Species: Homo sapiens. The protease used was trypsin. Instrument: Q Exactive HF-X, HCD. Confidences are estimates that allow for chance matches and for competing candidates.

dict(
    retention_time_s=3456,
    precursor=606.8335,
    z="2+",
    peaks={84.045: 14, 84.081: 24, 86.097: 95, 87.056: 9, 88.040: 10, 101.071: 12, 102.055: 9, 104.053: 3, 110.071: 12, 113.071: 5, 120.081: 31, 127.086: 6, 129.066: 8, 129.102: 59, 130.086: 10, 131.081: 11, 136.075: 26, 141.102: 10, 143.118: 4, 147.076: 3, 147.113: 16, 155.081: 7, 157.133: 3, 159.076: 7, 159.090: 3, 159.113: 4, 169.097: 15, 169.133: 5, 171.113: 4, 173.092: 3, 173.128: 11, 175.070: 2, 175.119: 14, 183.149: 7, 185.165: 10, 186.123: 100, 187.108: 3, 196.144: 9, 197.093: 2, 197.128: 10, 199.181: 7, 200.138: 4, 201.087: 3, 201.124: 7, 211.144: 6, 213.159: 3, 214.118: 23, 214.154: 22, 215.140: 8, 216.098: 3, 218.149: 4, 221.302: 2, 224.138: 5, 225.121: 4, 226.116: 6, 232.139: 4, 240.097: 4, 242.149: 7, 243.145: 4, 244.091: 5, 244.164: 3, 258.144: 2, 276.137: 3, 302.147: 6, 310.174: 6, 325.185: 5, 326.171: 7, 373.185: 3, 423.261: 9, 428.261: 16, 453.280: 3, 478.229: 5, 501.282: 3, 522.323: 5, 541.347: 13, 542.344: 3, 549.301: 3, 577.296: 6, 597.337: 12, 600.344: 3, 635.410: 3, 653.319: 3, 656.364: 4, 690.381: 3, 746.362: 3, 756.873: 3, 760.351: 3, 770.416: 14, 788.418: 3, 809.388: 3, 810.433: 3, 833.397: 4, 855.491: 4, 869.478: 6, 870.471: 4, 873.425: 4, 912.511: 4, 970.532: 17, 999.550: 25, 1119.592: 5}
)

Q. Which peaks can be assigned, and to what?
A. a2 (186.123), immonium L/I (86.097), y1-H2O (129.102), immonium Y (136.075), y9 (999.550), immonium K-NH3 (84.081), b2 (214.118), y7^2 (428.261), y1 (147.113), y1-NH3 (130.086), a1 (87.056), y3 (423.261), y2 (310.174), y4 (522.323), y8 (912.511), y7 (855.491), y5 (635.410), b2-NH3 (197.093)

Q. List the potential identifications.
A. NVSGGYLVLYK (confident, 99%)

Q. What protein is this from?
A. Dual E2 ubiquitin-conjugating enzyme/E3 ubiquitin-protein ligase BIRC6 (BIRC6, Q9NR09), residues 819 to 829.

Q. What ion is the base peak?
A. At m/z 186.123 the ion is a2, which denotes the first 2 residues (NV), charge 1+, minus CO.

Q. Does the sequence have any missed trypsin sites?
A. None present.